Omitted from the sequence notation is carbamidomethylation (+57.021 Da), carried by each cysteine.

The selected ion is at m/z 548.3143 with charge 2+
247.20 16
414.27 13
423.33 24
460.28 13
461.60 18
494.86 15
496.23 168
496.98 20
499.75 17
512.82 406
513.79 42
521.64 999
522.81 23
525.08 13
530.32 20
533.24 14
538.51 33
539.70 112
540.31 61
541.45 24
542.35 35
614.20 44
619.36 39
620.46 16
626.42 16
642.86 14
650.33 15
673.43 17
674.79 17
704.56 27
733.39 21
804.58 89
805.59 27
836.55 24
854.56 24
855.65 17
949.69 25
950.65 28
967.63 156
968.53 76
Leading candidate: KYANPVYLK
Assignment confidence: 0.99
Modifications: none | Elemental formula: C53H82N12O13 | Calculated mass: 1094.6124 Da | Cleavages seen: 7 of 8 | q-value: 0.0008 | Neutral mass: 1094.614 Da | Residues the ladder does not order: P5-V6
Peak annotations: 967.63 = y8, 539.70 = precursor-H2O(2+), 804.58 = y7, 968.53 = y8 M+1, 619.36 = y5, 950.65 = y8-NH3, 805.59 = y7 M+1, 949.69 = b8, 836.55 = b7, 423.33 = y3, 733.39 = y6, 620.46 = y5 M+1

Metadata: Source species: Eubacterium limosum. Experimental condition: strain: ATCC 8486; genome: CP019962.1; material: cells; treatment: gamma-butyrobetaine as growth substrate; dose: 50 mM; medium: defined anaerobic low salt medium. Peptides were generated by digestion with trypsin. The experiment used Orbitrap Fusion as its mass spectrometer. MS2 resolution: low (0.5 m/z tolerance).